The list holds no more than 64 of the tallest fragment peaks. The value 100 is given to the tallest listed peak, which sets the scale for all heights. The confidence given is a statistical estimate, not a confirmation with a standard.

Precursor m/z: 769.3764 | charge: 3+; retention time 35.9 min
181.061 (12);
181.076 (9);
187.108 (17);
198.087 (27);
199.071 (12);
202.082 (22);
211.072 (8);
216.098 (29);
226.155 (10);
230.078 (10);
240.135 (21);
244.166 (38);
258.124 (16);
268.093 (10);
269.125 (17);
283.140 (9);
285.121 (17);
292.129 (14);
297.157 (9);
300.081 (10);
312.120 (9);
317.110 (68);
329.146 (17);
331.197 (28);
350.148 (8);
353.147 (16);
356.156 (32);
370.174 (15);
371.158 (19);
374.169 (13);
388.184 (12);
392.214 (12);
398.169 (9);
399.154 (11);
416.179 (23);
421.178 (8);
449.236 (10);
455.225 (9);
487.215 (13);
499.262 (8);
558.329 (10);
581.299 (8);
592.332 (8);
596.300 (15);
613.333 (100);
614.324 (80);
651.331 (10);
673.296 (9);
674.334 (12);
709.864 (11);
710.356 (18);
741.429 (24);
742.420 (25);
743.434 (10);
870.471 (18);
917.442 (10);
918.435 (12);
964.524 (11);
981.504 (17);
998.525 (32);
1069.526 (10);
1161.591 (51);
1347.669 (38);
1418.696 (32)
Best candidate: ASQSVSNDVAWYQQ(deam)KPGQSPK
Match probability: 85%
Competing matches: ASQSVSNDVAWYQQKPGQ(deam)SPK 15%
Positional isomers that this scan does not fully resolve.
Error: +4.3 ppm | Bond coverage: 11 of 20 | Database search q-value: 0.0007
Peak labels, assuming the first:
187.108  internal SV
198.087  internal SQ-H2O
202.082  internal SN
216.098  internal SQ
226.155  y2-H2O
230.078  internal ND
244.166  y2
258.124  internal AW
269.125  b3-H2O
283.140  internal PGQ
292.129  internal YQ
317.110  internal SND
329.146  internal NDV
331.197  y3
350.148  internal WY
356.156  b4-H2O
370.174  internal PGQS
374.169  b4
388.184  internal SVSN
416.179  internal VSND
455.225  b5-H2O
581.299  y10(2+)
596.300  y6-NH3
613.333  y6
674.334  y11(2+)
709.864  y12(2+)
741.429  y7
870.471  y8
917.442  y16(2+)
981.504  y9-NH3
998.525  y9
1161.591  y10
1347.669  y11
1418.696  y12

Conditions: Proteins were subjected to digestion with trypsin. Mass spectrometer: Q Exactive. Fragmentation method: HCD.